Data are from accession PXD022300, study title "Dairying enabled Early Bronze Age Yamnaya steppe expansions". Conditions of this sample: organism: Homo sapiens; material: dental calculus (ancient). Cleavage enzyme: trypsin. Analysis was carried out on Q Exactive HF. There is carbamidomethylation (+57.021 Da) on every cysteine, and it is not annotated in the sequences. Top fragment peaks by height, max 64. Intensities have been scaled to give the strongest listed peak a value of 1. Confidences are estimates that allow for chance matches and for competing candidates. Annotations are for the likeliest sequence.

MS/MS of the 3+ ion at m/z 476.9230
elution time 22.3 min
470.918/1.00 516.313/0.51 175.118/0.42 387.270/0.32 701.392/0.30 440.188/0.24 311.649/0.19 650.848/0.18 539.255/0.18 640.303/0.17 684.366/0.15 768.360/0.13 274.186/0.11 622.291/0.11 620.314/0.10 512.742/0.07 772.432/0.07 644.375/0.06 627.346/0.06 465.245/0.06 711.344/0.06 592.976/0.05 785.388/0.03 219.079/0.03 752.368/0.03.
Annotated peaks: y1 (175.118); y2 (274.186); y3 (387.270); b4-NH3 (440.188); p-H2O(3+) (470.918); b10-H2O(2+) (512.742); y4 (516.313); b5-NH3 (539.255); y5-NH3 (627.346); b6-NH3 (640.303); y5 (644.375); y12(2+) (650.848); y6-NH3 (684.366); y6 (701.392); b7-NH3 (711.344); b8-NH3 (768.360); y7 (772.432); b8 (785.388)
Proposed peptide: QGDRVTAGQELVR 0.99
Modifications: none; Formula: C58H101N21O21; Calculated mass: 1427.7481 Da; Error: -0.6 ppm; Cleavages seen: 8 of 12; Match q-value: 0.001